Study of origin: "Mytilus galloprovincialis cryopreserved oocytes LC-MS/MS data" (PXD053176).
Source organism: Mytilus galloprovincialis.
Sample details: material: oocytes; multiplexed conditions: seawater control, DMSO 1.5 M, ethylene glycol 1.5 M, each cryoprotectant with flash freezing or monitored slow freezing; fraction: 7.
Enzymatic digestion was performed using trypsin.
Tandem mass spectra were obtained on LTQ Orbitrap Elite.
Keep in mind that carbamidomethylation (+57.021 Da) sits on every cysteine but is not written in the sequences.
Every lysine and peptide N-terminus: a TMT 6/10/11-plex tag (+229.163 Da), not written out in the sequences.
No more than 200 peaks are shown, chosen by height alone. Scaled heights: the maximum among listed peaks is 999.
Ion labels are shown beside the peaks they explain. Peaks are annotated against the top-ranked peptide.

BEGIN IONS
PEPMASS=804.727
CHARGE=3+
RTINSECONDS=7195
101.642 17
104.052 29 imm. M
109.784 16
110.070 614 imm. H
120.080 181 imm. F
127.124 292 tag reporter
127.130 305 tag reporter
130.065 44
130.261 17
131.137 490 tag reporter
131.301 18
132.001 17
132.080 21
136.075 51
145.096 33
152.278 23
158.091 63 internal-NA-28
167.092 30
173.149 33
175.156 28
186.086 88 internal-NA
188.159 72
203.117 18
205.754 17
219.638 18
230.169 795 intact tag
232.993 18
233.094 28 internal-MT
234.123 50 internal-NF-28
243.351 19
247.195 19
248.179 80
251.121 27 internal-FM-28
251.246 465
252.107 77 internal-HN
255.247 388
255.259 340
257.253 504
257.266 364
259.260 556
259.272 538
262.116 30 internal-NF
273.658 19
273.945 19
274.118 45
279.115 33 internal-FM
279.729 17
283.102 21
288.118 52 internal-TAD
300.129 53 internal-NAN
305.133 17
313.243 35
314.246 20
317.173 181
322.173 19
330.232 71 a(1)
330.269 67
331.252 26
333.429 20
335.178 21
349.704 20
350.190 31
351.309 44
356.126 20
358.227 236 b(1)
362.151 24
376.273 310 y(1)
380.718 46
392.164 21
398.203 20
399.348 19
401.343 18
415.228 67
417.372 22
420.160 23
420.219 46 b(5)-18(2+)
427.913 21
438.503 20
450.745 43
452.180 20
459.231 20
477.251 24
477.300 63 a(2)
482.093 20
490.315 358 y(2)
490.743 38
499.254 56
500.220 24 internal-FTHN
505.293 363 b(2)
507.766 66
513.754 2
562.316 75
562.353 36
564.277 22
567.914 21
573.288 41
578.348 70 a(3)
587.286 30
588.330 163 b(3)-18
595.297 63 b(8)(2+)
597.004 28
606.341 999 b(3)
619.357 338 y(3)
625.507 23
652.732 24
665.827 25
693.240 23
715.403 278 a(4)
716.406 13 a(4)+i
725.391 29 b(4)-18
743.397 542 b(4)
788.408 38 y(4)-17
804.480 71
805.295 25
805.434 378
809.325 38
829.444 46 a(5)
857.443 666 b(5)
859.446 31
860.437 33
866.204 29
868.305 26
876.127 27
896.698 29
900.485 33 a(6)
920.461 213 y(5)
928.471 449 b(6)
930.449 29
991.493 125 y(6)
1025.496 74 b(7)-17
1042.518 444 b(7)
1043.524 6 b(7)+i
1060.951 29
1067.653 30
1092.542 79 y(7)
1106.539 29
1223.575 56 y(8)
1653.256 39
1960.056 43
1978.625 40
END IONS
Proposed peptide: QFTHNANFMTADWENK
Probability correct: 0.99
PTMs: only the fixed ones; Calculated monoisotopic mass: 2411.1734 Da; Explained intensity: 60%; Backbone bonds with an ion: 14 of 15; Species: Mytilus galloprovincialis; Order not fixed by the main ion series: D12-W13